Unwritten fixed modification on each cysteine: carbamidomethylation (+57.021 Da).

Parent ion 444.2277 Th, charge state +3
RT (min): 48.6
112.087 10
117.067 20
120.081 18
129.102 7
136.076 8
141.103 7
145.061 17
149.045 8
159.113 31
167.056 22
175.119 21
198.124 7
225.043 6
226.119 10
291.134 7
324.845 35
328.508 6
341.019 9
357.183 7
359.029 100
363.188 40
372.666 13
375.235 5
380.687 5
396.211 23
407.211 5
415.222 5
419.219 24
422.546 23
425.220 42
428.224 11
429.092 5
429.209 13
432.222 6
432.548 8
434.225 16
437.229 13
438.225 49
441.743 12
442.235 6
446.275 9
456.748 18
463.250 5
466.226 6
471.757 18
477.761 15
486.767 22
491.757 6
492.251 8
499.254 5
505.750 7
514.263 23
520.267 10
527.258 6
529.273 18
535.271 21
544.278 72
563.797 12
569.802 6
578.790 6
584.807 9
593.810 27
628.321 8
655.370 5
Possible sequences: no confident match

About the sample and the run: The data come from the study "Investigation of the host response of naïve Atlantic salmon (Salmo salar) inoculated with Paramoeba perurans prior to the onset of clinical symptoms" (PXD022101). Biological source: Salmo salar. Sample conditions: material: blood serum. Digestion protease: trypsin. MS instrument: Q Exactive | fragmentation: HCD.